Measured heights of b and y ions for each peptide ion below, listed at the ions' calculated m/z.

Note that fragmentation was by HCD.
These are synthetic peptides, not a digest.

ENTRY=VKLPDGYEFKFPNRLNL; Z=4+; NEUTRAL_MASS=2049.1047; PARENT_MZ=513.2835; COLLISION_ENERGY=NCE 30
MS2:
* moz:132.1019, int:140, ann:y(1)+
* moz:228.1707, int:190, ann:b(2)+
* moz:246.1448, int:50, ann:y(2)+
* moz:277.1708, int:70, ann:b(5)++
* moz:305.6816, int:30, ann:b(6)++
* moz:341.2547, int:190, ann:b(3)+
* moz:363.7165, int:90, ann:y(6)++
* moz:387.2133, int:30, ann:b(7)++
* moz:437.2507, int:60, ann:y(7)++
* moz:451.7346, int:20, ann:b(8)++
* moz:480.9260, int:20, ann:y(11)+++
* moz:501.2982, int:190, ann:y(8)++
* moz:515.3300, int:30, ann:y(4)+
* moz:553.3344, int:40, ann:b(5)+
* moz:564.6350, int:40, ann:b(14)+++
* moz:570.6264, int:140, ann:y(14)+++
* moz:574.8324, int:380, ann:y(9)++
* moz:602.3297, int:20, ann:b(15)+++
* moz:608.3210, int:60, ann:y(15)+++
* moz:610.3559, int:160, ann:b(6)+
* moz:629.3729, int:90, ann:y(5)+
* moz:639.3537, int:470, ann:y(10)++
* moz:640.3440, int:170, ann:b(16)+++
* moz:651.0194, int:90, ann:y(16)+++
* moz:720.8853, int:90, ann:y(11)++
* moz:726.4257, int:999, ann:y(6)+
* moz:749.3961, int:130, ann:y(12)++
* moz:773.4192, int:60, ann:b(7)+
* moz:806.9095, int:50, ann:y(13)++
* moz:846.4489, int:80, ann:b(14)++
* moz:855.4359, int:210, ann:y(14)++
* moz:873.4941, int:509, ann:y(7)+
* moz:902.4618, int:30, ann:b(8)+
* moz:1001.5891, int:70, ann:y(8)+

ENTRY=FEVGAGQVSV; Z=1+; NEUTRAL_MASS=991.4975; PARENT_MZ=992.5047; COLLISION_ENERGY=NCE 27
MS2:
* moz:205.1183, int:40, ann:y(2)+
* moz:277.1183, int:120, ann:b(2)+
* moz:304.1867, int:90, ann:y(3)+
* moz:376.1867, int:120, ann:b(3)+
* moz:432.2453, int:90, ann:y(4)+
* moz:433.2082, int:80, ann:b(4)+
* moz:489.2667, int:90, ann:y(5)+
* moz:504.2453, int:250, ann:b(5)+
* moz:560.3038, int:100, ann:y(6)+
* moz:561.2667, int:160, ann:b(6)+
* moz:617.3253, int:310, ann:y(7)+
* moz:689.3253, int:819, ann:b(7)+
* moz:716.3937, int:370, ann:y(8)+
* moz:788.3937, int:999, ann:b(8)+
* moz:845.4363, int:20, ann:y(9)+
* moz:875.4258, int:200, ann:b(9)+

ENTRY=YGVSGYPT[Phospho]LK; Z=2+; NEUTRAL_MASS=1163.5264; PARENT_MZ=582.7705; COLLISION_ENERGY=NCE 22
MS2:
* moz:147.1128, int:160, ann:y(1)+
* moz:221.0921, int:420, ann:b(2)+
* moz:260.1969, int:70, ann:y(2)+
* moz:320.1605, int:320, ann:b(3)+
* moz:351.1671, int:40, ann:y(5)++
* moz:407.1925, int:130, ann:b(4)+
* moz:441.2109, int:20, ann:y(3)+
* moz:464.2140, int:50, ann:b(5)+
* moz:472.7281, int:170, ann:y(8)++
* moz:501.2388, int:20, ann:y(9)++
* moz:538.2637, int:260, ann:y(4)+
* moz:627.2773, int:150, ann:b(6)+
* moz:701.3270, int:90, ann:y(5)+
* moz:758.3484, int:320, ann:y(6)+
* moz:845.3804, int:999, ann:y(7)+
* moz:944.4489, int:160, ann:y(8)+
* moz:1001.4703, int:230, ann:y(9)+